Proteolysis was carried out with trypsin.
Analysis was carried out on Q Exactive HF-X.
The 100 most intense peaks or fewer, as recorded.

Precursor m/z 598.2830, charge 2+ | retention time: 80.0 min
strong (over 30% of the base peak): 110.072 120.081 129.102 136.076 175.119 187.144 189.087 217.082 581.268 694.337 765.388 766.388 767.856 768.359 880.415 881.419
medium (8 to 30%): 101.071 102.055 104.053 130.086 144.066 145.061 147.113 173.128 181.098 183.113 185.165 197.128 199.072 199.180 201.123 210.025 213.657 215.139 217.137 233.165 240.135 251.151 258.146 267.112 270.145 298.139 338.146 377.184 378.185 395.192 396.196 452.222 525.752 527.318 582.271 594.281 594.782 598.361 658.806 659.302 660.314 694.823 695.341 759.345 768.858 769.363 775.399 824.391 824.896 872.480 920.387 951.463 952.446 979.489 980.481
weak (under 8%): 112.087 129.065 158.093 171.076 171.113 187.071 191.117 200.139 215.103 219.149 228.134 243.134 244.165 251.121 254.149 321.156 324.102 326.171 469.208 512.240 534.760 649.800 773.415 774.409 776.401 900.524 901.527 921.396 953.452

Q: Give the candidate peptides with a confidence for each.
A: DTVDALENYR, 99%

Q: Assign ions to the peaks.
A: 175.119 = y1; 452.222 = y3; 581.268 = y4; 765.388 = y6; 880.415 = y7; 979.489 = y8; 217.082 = b2; 158.093 = y1-NH3; 321.156 = y2-NH3; 199.072 = b2-H2O; 298.139 = b3-H2O; 189.087 = a2; 102.055 = immonium E; 112.087 = immonium R-NH3; 136.076 = immonium Y; 582.271 = y4+i; 766.388 = y6+i; 881.419 = y7+i

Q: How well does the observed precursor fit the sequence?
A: Error -0.2 ppm vs. calculated m/z 598.2831.

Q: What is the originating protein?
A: Nucleoside diphosphate kinase-like domain-containing protein (DPMN_182175, A0A9D4I4C9, Dreissena polymorpha), residues 80 to 89.

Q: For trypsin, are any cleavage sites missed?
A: Zero missed sites.